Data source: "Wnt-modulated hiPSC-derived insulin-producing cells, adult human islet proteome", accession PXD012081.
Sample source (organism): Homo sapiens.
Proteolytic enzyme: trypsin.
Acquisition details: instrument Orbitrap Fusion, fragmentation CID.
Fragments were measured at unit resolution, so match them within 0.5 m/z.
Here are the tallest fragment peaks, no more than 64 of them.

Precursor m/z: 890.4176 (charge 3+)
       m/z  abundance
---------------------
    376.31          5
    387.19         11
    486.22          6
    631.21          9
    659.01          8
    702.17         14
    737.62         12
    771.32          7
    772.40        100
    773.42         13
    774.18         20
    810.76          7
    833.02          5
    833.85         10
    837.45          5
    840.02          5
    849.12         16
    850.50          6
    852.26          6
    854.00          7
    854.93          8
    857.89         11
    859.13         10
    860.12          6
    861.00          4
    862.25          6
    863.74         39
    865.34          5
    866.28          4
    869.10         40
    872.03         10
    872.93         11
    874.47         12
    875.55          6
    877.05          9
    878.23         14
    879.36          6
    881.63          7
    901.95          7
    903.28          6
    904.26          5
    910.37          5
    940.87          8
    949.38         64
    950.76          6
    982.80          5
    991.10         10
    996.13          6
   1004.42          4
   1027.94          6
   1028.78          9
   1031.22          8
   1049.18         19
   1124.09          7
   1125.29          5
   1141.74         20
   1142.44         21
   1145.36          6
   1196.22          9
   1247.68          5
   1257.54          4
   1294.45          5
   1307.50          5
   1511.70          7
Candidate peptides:
  [TMT6plex]-TSQLIPEM[Oxidation]QEAFFQC[Carbamidomethyl]QVC[Carbamidomethyl]AH (probable, 85%)
  [TMT6plex]-TSQLIP[Oxidation]EMQEAFFQC[Carbamidomethyl]QVC[Carbamidomethyl]AH (unlikely, 15%)
The peaks do not settle the modification site.
Elemental formula: C112[13C]4H178N29[15N]O36S3
Theoretical neutral mass: 2668.2287 Da
Intensity explained: 52%
Neutral mass: 2668.231 Da
Termini: one end was not made by the enzyme
Order taken from the database: T1-L4, E7-M8, Q9-E10, F13-Q14, C18-A19
Marked peaks for the leading candidate: 486.22 = y4, 631.21 = a4, 659.01 = b4, 702.17 = b10(2+), 737.62 = b11(2+), 772.40 = b5, 773.42 = b5 13C, 774.18 = y6, 810.76 = b12(2+), 852.26 = b6-17, 869.10 = b6, 940.87 = y15-17(2+) or y15-18(2+), 949.38 = y15(2+), 1028.78 = b15(2+), 1031.22 = y8-18, 1049.18 = y8, 1142.44 = b17(2+), 1145.36 = b8, 1196.22 = y9, 1257.54 = b19(2+)